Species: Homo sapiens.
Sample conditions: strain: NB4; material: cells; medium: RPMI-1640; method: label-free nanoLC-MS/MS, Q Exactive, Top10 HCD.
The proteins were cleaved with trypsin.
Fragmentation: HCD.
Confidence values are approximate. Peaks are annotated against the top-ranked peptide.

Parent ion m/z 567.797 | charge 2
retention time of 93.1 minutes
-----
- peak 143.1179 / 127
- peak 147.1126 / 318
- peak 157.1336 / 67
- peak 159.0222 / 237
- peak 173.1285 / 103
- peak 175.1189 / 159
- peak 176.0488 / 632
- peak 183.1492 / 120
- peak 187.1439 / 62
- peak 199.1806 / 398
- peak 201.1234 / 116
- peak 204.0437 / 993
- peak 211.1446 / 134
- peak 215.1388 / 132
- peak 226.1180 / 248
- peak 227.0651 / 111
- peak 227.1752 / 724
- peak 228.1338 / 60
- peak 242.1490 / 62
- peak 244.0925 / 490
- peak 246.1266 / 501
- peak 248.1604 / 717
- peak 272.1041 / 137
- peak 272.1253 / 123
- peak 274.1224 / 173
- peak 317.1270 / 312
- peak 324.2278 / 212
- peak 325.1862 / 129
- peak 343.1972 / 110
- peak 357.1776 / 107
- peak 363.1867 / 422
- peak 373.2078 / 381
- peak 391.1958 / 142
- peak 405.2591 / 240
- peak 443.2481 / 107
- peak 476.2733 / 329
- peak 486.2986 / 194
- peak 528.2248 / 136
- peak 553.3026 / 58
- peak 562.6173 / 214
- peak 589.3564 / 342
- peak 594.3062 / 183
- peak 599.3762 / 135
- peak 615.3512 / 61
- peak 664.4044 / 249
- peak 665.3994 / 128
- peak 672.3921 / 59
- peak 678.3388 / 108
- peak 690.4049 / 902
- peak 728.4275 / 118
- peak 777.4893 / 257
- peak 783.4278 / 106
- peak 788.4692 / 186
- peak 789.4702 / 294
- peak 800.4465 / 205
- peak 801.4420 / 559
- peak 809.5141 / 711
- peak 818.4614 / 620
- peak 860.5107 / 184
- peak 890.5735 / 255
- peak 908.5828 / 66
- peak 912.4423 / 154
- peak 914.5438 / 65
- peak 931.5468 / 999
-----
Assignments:
m/z 147.1126: y1+
m/z 248.1604: y2+
m/z 363.1867: y3+
m/z 476.2733: y4+
m/z 589.3564: y5+
m/z 690.4049: y6+
m/z 818.4614: y7+
m/z 931.5468: y8+
m/z 204.0437: b1+
m/z 317.1270: b2+
m/z 672.3921: y6-H2O+
m/z 800.4465: y7-H2O+
m/z 801.4420: y7-NH3+
m/z 528.2248: b4-H2O+
m/z 176.0488: a1+
m/z 187.1439: internal TL-CO
m/z 199.1806: internal LL-CO
m/z 215.1388: internal TL
m/z 227.1752: internal LL
m/z 242.1490: internal LQ
m/z 325.1862: internal LQT-H2O
m/z 343.1972: internal LQT
m/z 443.2481: internal TLLD
Suggested sequence: [Carbamyl]-C[Carbamidomethyl]LQTLLDTK
Estimated probability: 0.99
Molecular formula: C47H83N13O17S; Monoisotopic mass: 1133.5751 Da; Bonds covered: 8 of 8; Protein match: Stalled ribosome sensor GCN1 (GCN1, Q92616); Species: Homo sapiens; Neutral mass: 1133.579 Da